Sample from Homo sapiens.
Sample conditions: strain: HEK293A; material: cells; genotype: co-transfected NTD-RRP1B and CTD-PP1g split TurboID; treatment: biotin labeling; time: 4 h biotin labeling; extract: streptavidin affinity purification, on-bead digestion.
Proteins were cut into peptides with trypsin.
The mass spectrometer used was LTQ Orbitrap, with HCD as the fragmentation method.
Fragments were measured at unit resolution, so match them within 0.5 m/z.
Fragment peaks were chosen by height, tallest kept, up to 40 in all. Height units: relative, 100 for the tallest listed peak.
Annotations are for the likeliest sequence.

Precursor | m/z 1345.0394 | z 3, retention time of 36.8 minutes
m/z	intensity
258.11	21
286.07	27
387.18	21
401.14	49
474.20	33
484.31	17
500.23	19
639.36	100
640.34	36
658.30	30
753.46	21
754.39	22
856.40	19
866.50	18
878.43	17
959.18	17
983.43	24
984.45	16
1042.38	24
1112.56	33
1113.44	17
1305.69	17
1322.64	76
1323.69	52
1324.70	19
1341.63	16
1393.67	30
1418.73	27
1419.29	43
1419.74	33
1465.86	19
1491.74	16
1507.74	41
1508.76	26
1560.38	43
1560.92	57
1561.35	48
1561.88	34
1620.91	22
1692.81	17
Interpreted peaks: y5 = 639.36, y11 = 1322.64, y11 M+1 = 1323.69, b3 = 401.14, y29^2+ = 1560.38, y26^2+ = 1419.29, y13 = 1507.74, y5 M+1 = 640.34, y4-H2O = 474.20, y9 = 1112.56, a6 = 658.30, y12 = 1393.67, b2 = 286.07, y13 M+1 = 1508.76, y19^2+ = 1042.38, y8 or a9 = 983.43, y14 = 1620.91, y6 = 754.39, a2 = 258.11, y11-NH3 = 1305.69, y9 M+1 = 1113.44
Candidate: VWDDGIIDPADTRLVLGLSFSAALNAPIEKTDFGIFR, good
Mods: none | Molecular formula: C185H286N46O55 | Theoretical neutral mass: 4032.0997 Da | Precursor mass error: -0.8 ppm | From protein: Methylcrotonoyl-CoA carboxylase beta chain, mitochondrial (MCCC2, Q9HCC0) | Protein's organism: Homo sapiens